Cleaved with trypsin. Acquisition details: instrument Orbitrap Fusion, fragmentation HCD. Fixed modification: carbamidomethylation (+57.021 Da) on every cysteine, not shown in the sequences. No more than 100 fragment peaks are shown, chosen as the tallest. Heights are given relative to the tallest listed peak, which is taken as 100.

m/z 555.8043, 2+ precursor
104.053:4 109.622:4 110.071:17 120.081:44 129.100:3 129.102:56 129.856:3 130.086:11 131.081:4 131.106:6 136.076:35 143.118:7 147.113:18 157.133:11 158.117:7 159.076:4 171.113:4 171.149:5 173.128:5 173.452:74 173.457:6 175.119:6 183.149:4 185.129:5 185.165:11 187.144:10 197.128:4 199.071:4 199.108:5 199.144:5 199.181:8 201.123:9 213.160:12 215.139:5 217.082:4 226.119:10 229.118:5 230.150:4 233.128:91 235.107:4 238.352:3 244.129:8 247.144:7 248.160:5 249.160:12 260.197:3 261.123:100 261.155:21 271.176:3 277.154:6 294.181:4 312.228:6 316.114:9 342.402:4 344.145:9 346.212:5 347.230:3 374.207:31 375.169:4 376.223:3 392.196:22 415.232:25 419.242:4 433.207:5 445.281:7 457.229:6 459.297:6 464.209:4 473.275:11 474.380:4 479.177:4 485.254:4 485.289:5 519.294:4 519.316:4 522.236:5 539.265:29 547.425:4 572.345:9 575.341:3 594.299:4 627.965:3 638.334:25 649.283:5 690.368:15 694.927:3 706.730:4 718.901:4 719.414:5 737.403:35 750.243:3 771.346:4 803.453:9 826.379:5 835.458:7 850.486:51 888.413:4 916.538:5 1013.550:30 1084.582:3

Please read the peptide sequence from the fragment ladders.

At charge 2+, a precursor m/z of 555.8043 gives a neutral mass of 1109.594 Da.

In the y series, reading runs from the C-terminus and begins at water plus a proton (19.018):
y1 147.113: +128.095 = K
y2 261.155: +114.042 = N
y3 392.196: +131.041 = M
y4 539.265: +147.069 = F
y5 638.334: +99.069 = V
y6 737.403: +99.069 = V
y7 850.486: +113.083 = L/I
y8 1013.550: +163.064 = Y
End of the y ladder to MH+: 97.05 = P

b series, read from the N-terminus, starting from a proton (1.007):
b2 261.123: +260.116 = a gap, perhaps L/I + M(+15.99), or P + Y
b3 374.207: +113.084 = L/I
b4 473.275: +99.068 = V
b5 572.345: +99.070 = V
b6 719.414: +147.069 = F
Last b ion to MH+ minus water: 373.18 = an unresolved gap

The sequence assigned to this spectrum is PYIVVFMNK, and its computed mass is 1109.594 Da. The mass differences alone cannot distinguish L from I.

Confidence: 99%
Ion assignments: 147.113 y1+; 261.155 y2+; 392.196 y3+; 539.265 y4+; 638.334 y5+; 737.403 y6+; 850.486 y7+; 1013.550 y8+; 261.123 b2+; 374.207 b3+; 473.275 b4+; 572.345 b5+; 719.414 b6+; 129.102 y1-H2O+; 130.086 y1-NH3+; 244.129 y2-NH3+; 375.169 y3-NH3+; 522.236 y4-NH3+; 233.128 a2+; 346.212 a3+; 445.281 a4+; 171.149 internal VV-CO; 185.165 internal IV-CO; 199.144 internal VV; 213.160 internal IV; 247.144 internal VF; 249.160 internal YI-CO; 277.154 internal YI; 312.228 internal IVV; 376.223 internal YIV; 459.297 internal IVVF; 104.053 imm. M; 120.081 imm. F; 136.076 imm. Y